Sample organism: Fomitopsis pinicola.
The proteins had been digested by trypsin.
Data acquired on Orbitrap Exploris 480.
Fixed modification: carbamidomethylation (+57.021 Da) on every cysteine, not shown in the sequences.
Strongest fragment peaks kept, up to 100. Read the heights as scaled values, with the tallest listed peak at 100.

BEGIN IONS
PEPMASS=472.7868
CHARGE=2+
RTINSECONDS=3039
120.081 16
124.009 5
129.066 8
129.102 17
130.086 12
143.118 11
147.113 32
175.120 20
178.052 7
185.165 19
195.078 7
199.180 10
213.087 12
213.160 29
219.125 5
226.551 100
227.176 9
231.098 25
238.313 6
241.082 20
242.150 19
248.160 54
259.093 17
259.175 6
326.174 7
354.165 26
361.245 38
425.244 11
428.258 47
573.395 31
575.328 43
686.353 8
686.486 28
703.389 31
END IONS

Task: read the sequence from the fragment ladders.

The precursor has m/z 472.7868 and charge 2+, which gives a neutral mass of 943.559 Da.

y series, reading in from the C-terminus, initial value water plus a proton (19.018):
y1 147.113: +128.095 = K
y2 248.160: +101.047 = T
y3 361.245: +113.085 = L/I
y5 573.395: +212.150 = tentatively L/I + V, order unknown
y6 686.486: +113.091 = L/I
Difference between MH+ and the last y ion: 258.08 = a mass that would fit E + E

Combined: [258.08 Da]L[212.150 Da]LTK. These steps give only the mass of each gap. I and L are not distinguished.

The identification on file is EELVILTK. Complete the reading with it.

EE accounts for the 258.08 gap (calc. 258.085).
VI accounts for the 212.150 gap (calc. 212.152).
Whole peptide: calculated 943.559 Da, measured 943.559.

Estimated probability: 95%
Also possible: EELVIITK (5%)
Peaks accounted for (best match):
y1-18: 129.102
y1-17: 130.086
y1: 147.113
a2: 231.098
b2-18: 241.082
y2: 248.160
b2: 259.093
b3-18: 354.165
y3: 361.245
y5: 573.395
y6: 686.486